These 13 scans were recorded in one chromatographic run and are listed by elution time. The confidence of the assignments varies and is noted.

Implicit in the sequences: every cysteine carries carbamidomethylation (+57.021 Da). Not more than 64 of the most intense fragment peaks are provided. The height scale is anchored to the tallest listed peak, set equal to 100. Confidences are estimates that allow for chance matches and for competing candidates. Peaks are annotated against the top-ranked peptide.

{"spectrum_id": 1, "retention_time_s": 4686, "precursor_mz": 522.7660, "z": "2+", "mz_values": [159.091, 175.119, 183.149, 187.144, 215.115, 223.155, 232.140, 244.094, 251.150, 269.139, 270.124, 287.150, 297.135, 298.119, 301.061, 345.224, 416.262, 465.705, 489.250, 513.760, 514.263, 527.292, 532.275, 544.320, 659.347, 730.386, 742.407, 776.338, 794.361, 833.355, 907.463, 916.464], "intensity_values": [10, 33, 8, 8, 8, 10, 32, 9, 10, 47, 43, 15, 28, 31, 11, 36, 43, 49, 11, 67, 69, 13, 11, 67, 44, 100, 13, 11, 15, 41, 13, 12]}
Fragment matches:
175.119: y1 +R
232.140: y2 +G
345.224: y3 +L
416.262: y4 +A
544.320: y5 +Q
659.347: y6 +D
730.386: y7 +A
916.464: y8 +W
215.115: y2-NH3
527.292: y5-NH3
297.135: b2-H2O
298.119: b2-NH3
287.150: a2
513.760: precursor-H2O++
244.094: DQ internal
159.091: imm(W)
514.263: precursor-H2O++ isotope
Top candidate: QWADQALGR
Reliability: confident
Formula: C45H69N15O14 | Mass error: +2.5 ppm | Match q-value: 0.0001 | Protein's organism: Pseudomonas aeruginosa | Precursor neutral mass: 1043.517 Da

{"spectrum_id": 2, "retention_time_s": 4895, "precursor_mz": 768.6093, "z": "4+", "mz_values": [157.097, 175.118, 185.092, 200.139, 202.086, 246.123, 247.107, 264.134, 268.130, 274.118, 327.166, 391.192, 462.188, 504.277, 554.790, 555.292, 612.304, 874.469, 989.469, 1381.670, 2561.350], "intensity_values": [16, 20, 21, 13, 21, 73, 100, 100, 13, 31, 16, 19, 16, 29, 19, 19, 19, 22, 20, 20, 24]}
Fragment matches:
175.118: y1 +R
391.192: y3 +SE
504.277: y4 +L
874.469: y7 +NQK
554.790: y9++ +AY
612.304: y10++ +D
1381.670: y12 +GT
989.469: y18++
274.118: b2-H2O
264.134: a2
157.097: VG internal
185.092: PS internal
555.292: y9++ isotope
Top candidate: QYPSTSTTVEGHTDSVGTDAYNQKLSER
Reliability: fairly confident
Formula: C128H199N37O51 | Mass error: -1.1 ppm | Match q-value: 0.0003 | Protein's organism: Pseudomonas aeruginosa | Precursor neutral mass: 3070.408 Da

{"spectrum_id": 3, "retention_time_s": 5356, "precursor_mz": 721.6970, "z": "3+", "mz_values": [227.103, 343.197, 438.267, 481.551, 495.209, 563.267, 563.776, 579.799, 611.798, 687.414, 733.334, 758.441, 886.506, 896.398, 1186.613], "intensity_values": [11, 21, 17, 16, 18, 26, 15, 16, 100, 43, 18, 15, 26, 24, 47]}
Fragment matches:
563.267: y10++
611.798: y11++ +P
733.334: y14++ +GGE
343.197: b4
579.799: y11-CH4SO++
438.267: b5-H2O
227.103: EP internal
Top candidate: ATLGLIEGGEPPPHM(ox)ETQAAK
Reliability: tentative
Precursor neutral mass: 2162.069 Da

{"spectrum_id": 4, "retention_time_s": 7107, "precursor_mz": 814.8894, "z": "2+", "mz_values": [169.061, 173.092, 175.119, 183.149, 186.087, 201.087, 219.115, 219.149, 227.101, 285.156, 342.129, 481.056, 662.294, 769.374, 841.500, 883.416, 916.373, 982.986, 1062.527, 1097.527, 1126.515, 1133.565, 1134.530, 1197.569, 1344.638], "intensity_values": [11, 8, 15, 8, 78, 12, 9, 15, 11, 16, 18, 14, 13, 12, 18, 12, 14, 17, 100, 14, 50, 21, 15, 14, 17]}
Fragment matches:
175.119: y1 +R
916.373: y7
1126.515: y9 +PL
1197.569: y10 +A
1344.638: y11 +F
186.087: b2 +GQ
285.156: b3 +V
169.061: b2-NH3
219.115: FA internal
Top candidate: GQVFAPLTDNYTM(ox)R
Reliability: fairly confident
Formula: C71H109N19O23S | Mass error: -1.3 ppm | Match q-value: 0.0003 | Protein's organism: Pseudomonas aeruginosa | Precursor neutral mass: 1627.764 Da

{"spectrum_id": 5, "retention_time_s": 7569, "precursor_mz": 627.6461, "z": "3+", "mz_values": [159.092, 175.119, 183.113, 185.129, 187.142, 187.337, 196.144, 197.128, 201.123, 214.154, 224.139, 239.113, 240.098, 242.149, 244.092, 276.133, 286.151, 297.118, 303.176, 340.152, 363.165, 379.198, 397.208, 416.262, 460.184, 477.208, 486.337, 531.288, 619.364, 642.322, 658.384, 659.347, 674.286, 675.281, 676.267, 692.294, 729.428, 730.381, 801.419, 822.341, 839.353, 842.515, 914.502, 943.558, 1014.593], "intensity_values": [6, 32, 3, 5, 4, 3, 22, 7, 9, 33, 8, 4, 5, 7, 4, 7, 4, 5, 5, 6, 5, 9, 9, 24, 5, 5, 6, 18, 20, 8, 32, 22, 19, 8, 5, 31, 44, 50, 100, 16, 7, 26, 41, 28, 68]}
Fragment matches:
175.119: y1 +R
303.176: y2 +Q
416.262: y3 +L
531.288: y4 +D
659.347: y5 +Q
730.381: y6 +A
801.419: y7 +A
914.502: y8 +I
477.208: b4
692.294: b6 +TN
642.322: y5-NH3
239.113: b2-H2O
240.098: b2-NH3
297.118: b3-NH3
460.184: b4-NH3
674.286: b6-H2O
822.341: b7-NH3
286.151: a3
185.129: IA internal
244.092: QD internal
276.133: FQ internal
363.165: TNF internal
Top candidate: QQGYTNFQIAAQDLQR
Reliability: confident
Formula: C81H125N25O27 | Mass error: -0.6 ppm | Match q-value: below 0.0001 | Protein's organism: Pseudomonas aeruginosa | Precursor neutral mass: 1879.916 Da
Likely co-fragmented peptide: QIATLAGDVVLR/2 at m/z 628.37, with b2 242.149, y4 486.337, y6 658.384, y9 943.558, y10 1014.593

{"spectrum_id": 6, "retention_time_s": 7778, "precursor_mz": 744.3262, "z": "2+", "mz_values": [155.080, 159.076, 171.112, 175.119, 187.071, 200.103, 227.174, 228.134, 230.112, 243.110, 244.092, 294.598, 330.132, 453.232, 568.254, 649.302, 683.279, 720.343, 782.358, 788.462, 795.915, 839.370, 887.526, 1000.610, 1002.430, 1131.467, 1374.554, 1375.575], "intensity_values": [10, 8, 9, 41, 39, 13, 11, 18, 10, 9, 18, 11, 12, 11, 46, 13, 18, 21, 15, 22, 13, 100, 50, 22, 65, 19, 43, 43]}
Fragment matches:
175.119: y1 +R
453.232: y3 +FM
568.254: y4 +D
683.279: y5 +D
782.358: y6 +V
839.370: y7 +G
1002.430: y8 +Y
1131.467: y9 +E
1374.554: y12 +GGE
171.112: b2 +IG
228.134: b3 +G
159.076: GE-CO internal
187.071: GE internal
244.092: GGE internal
Top candidate: IGGEEYGVDDFMR
Reliability: confident
Formula: C64H94N16O23S | Mass error: -1.3 ppm | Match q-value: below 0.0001 | Protein's organism: Pseudomonas aeruginosa | Precursor neutral mass: 1486.638 Da

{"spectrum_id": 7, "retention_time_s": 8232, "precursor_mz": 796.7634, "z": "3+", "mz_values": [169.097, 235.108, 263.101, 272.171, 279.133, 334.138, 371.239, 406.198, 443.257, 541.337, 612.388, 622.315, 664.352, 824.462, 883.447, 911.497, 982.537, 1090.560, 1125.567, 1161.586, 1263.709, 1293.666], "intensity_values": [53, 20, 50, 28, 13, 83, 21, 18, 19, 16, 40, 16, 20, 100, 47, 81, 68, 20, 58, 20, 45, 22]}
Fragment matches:
272.171: y2 +PR
371.239: y3 +V
541.337: y5 +AV
612.388: y6 +A
824.462: y8 +PD
911.497: y9 +S
982.537: y10 +A
1263.709: y13 +PAL
443.257: b5
883.447: b9
1125.567: b11 +LE
1293.666: b13 +PA
169.097: b2-NH3
Top candidate: KGASVPEVDLEPALASPDAAVVPR
Reliability: fairly confident
Formula: C105H174N28O35 | Mass error: -0.5 ppm | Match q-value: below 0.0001 | Protein's organism: Pseudomonas aeruginosa | Precursor neutral mass: 2387.268 Da

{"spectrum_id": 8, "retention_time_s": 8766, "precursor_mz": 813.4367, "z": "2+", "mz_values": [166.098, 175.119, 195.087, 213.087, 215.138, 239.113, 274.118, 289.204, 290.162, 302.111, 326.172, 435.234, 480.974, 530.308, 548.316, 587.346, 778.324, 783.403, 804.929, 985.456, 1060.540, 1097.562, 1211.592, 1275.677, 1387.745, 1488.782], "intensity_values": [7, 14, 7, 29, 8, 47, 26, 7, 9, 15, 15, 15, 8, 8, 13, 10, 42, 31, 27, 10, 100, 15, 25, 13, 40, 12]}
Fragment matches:
175.119: y1 +R
587.346: y5
1060.540: y9
1387.745: y12 +LTL
1488.782: y13 +T
239.113: b2 +HT
435.234: b4-H2O
548.316: b5-H2O
804.929: precursor-NH3++
215.138: TL internal
Top candidate: HTLTLPFNDIEAVR
Reliability: fairly confident
Formula: C73H116N20O22 | Mass error: +0.9 ppm | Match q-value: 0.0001 | Protein's organism: Pseudomonas aeruginosa | Precursor neutral mass: 1624.859 Da

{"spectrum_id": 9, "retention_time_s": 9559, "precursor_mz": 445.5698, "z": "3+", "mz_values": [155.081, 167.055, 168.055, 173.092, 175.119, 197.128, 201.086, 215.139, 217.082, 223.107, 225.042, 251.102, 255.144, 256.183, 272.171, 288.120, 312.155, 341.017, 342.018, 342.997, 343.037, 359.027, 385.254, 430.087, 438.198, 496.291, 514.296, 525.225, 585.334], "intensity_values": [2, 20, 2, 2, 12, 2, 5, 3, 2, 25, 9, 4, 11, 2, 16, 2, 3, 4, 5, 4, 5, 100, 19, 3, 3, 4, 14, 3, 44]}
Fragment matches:
175.119: y1 +R
272.171: y2 +P
385.254: y3 +L
514.296: y4 +E
585.334: y5 +A
251.102: b2 +SY
255.144: y2-NH3
496.291: y4-H2O
223.107: a2
173.092: AE-CO internal
197.128: LT-H2O internal
201.086: AE internal
215.139: LT internal
217.082: TD internal
288.120: TDA internal
Top candidate: SYLTDAVAELPR
Reliability: confident
Formula: C59H95N15O20 | Mass error: -0.2 ppm | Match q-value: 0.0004 | Protein's organism: Pseudomonas aeruginosa | Precursor neutral mass: 1333.688 Da

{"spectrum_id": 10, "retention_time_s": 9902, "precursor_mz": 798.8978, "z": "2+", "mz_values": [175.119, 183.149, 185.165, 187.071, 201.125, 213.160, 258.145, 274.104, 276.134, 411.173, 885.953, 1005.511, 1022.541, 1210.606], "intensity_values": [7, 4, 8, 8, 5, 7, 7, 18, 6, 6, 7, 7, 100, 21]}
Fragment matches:
175.119: y1 +R
1022.541: y8
1210.606: y10 +GM
187.071: b2 +GE
274.104: b3 +S
1005.511: y8-NH3
201.125: SL internal
258.145: SLG internal
276.134: QF internal
Top candidate: GESLGMPLQFTNFR
Reliability: fairly confident
Formula: C71H109N19O21S | Mass error: +2.8 ppm | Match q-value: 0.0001 | Protein's organism: Pseudomonas aeruginosa | Precursor neutral mass: 1595.781 Da

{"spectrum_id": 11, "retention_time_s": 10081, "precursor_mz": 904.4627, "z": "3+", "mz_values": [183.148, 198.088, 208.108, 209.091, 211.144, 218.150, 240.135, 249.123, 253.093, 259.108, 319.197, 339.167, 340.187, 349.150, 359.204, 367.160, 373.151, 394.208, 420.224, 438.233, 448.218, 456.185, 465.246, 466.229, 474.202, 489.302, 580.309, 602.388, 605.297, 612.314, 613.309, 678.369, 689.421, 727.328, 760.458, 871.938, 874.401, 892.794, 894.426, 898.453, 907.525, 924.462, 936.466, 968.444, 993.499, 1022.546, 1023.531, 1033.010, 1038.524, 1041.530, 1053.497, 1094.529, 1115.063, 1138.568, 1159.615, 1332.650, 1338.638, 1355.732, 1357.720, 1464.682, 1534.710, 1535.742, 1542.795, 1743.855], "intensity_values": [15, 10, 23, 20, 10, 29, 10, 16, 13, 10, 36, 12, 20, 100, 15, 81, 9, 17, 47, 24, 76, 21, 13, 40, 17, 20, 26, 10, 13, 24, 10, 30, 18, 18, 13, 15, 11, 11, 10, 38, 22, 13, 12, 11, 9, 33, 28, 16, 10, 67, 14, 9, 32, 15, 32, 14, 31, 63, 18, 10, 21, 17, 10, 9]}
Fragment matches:
218.150: y2 +AK
319.197: y3 +T
489.302: y5 +GL
602.388: y6 +L
689.421: y7 +S
760.458: y8 +A
907.525: y9 +F
1022.546: y10 +D
1159.615: y11 +H
580.309: y11++
1355.732: y13 +PV
678.369: y13++
871.938: y17++
936.466: y18++ +E
1041.530: y20++ +PL
1115.063: y21++ +F
1033.010: y20-NH3++
208.108: b2-H2O
209.091: b2-NH3
367.160: b4-NH3
465.246: b5-H2O
466.229: b5-NH3
612.314: b6-H2O
1038.524: b10-H2O
1338.638: b13-H2O
1535.742: b15-NH3
898.453: precursor-H2O+++
183.148: PL-CO internal
211.144: PL internal
253.093: HD internal
340.187: PLE internal
Top candidate: QPGTVFPLESNGEPVHDFASLGLTAK
Reliability: confident
Formula: C122H187N31O39 | Mass error: +2.2 ppm | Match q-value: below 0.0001 | Protein's organism: Pseudomonas aeruginosa | Precursor neutral mass: 2710.366 Da
Likely co-fragmented peptide: EFNTIAVDDGIAMGHDGMLYSLPSR/3 at m/z 903.76, with y3 359.204, b5 605.297, y9 1023.531, y14 1534.710

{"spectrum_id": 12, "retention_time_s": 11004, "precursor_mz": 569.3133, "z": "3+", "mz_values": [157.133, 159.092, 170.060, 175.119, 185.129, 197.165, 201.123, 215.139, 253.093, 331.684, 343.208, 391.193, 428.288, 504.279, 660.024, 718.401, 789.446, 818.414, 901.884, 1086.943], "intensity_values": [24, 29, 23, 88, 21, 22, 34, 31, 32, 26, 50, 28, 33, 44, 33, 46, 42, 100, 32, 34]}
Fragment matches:
175.119: y1 +R
391.193: y3 +SE
504.279: y4 +L
789.446: y7 +ATI
253.093: b2 +DH
818.414: b8
157.133: LA-CO internal
185.129: LA internal
201.123: LS internal
215.139: TI internal
Top candidate: DHPGVLAQVATILSER
Reliability: fairly confident
Formula: C74H124N22O24 | Mass error: +1.3 ppm | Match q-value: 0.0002 | Protein's organism: Pseudomonas aeruginosa | Precursor neutral mass: 1704.918 Da

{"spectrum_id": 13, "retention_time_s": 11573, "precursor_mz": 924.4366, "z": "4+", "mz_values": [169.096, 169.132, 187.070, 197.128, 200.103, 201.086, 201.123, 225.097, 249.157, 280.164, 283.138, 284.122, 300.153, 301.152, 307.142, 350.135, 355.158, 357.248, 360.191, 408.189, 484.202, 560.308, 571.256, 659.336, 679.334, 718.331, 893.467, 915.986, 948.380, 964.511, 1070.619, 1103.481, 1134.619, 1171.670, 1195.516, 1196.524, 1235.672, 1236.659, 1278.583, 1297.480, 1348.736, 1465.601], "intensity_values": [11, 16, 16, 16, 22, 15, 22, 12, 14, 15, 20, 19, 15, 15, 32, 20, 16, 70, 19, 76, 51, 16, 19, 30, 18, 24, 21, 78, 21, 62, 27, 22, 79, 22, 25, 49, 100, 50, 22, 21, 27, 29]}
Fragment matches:
307.142: y2 +CK
408.189: y3 +T
571.256: y4 +Y
718.331: y5 +F
948.380: y7 +DD
1297.480: y10 +YGE
1465.601: y12 +PA
1195.516: y22++
201.123: b2 +LS
560.308: b5 +PVY
1278.583: y24-H2O++
280.164: b3-H2O
300.153: LAD internal
350.135: ADY internal
360.191: PVY internal
659.336: PVYLAD internal
Top candidate: LSPVYLADYVALDAGTGIVHSSPAYGEDDFYTCK
Reliability: fairly confident
Formula: C167H244N38O55S | Mass error: -0.3 ppm | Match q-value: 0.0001 | Protein's organism: Pseudomonas aeruginosa | Precursor neutral mass: 3693.717 Da

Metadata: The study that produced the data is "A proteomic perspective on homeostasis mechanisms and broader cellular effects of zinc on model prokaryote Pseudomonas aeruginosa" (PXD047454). Sample origin: Pseudomonas aeruginosa PAO1. Sample conditions: material: cells; medium: M9 minimal medium; time: 16 h (mid-log phase). The proteins had been digested by trypsin. The instrument used was Q Exactive.